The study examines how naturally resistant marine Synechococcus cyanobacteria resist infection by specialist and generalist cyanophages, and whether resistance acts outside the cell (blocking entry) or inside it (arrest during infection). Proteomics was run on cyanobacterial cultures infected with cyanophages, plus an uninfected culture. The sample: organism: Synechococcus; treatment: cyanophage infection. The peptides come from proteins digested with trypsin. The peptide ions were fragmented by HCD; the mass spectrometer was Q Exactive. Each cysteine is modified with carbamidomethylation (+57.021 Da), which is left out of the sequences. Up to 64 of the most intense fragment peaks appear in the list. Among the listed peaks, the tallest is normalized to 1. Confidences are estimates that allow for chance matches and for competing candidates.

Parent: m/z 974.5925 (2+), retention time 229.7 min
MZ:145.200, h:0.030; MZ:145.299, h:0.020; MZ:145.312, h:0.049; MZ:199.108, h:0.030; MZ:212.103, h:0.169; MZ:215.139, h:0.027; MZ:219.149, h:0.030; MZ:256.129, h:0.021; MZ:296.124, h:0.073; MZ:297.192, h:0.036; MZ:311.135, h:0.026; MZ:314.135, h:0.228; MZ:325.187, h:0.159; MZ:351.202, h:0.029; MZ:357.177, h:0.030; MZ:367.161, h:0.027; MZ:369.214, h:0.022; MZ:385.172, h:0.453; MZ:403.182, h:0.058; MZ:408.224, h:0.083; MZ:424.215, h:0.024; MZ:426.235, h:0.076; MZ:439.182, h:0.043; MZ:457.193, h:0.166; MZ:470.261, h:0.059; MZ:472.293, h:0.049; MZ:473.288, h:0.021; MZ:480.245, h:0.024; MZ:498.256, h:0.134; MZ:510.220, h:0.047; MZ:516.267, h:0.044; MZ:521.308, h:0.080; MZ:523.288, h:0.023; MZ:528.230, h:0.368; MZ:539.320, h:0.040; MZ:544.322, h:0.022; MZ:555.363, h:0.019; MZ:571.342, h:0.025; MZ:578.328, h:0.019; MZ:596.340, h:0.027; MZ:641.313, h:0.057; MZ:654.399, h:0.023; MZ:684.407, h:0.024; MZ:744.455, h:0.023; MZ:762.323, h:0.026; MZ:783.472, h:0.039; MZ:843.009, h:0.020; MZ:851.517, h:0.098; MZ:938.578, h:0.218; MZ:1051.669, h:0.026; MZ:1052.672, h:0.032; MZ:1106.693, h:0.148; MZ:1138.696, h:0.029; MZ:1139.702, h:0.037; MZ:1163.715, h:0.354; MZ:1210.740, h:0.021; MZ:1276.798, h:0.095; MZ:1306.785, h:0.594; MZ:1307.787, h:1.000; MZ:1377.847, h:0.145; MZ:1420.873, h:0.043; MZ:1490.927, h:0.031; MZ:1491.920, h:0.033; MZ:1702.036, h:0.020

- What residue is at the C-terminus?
  It is valine (V).

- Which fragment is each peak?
  y2 at 215.139 | a2 at 219.149 | y5 at 555.363 | y6 at 684.407 | y7 at 783.472 | y16-NH3++ at 843.009 | y16++ at 851.517 | y10 at 1106.693 | y11 at 1163.715 | y12 at 1276.798 | y13 at 1377.847 | y14 at 1490.927 | y14 isotope at 1491.920 | y16 at 1702.036

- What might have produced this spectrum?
  #1 FVPNITIGPLIVEALRPV (confidence 0.99)

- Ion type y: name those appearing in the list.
  y2, y5, y6, y7, y10, y11, y12, y13, y14 and y16.

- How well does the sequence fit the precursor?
  Computed m/z 974.5851, giving +7.6 ppm error.

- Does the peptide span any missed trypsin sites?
  Count: 0.